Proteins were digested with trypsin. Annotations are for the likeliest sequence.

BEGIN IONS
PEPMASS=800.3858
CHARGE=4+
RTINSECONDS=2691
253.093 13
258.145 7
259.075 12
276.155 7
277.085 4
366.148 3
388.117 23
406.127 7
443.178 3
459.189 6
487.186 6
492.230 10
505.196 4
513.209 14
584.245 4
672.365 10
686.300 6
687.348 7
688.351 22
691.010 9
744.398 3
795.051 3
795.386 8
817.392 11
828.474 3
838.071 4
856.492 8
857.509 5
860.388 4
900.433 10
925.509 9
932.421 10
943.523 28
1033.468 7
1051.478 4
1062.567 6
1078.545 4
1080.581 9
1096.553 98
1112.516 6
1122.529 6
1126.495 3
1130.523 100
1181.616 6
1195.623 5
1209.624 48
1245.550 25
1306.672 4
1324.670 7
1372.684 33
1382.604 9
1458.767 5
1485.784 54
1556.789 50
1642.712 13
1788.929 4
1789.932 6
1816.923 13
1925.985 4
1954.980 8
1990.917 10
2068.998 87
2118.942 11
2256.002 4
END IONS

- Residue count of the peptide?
  28 residues in total.

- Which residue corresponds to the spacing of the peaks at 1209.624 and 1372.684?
  The gap equals 163.060 and corresponds to tyrosine (Y), which has a residue mass of 163.063.

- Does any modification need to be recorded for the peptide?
  No.

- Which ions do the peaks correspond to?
  internal HD at 253.093, y2-18 at 258.145, y2 at 276.155, internal PTDE at 443.178, y4 at 492.230, internal PYHD at 513.209, b6 at 672.365, y6 at 688.351, y7 at 817.392, b8 at 856.492, b9-18 at 925.509, y8 at 932.421, b9 at 943.523, y9 at 1033.468, y18-17^2 at 1051.478, b10-18 at 1062.567, b10 at 1080.581, y10-18 at 1112.516, y10 at 1130.523, b11 at 1209.624, y11 at 1245.550, b12 at 1372.684, y12 at 1382.604, b13 at 1485.784, b14 at 1556.789, y14 at 1642.712, a16 at 1788.929, a16 13C at 1789.932, b16 at 1816.923, b18 at 2068.998, y18 at 2118.942, y19 at 2256.002

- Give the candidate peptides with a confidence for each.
  RITATEALSHEYLAPYHDPTDEPVSEEK
Certainty: confident, 99%
Looks chimeric with: EM[Oxidation]EVPVTIYSSDSK [z=2] - b2 at 277.085, b3 at 406.127, b4 at 505.196, y6 at 686.300, y8 at 900.433, y10 at 1096.553, y11 at 1195.623, y12 at 1324.670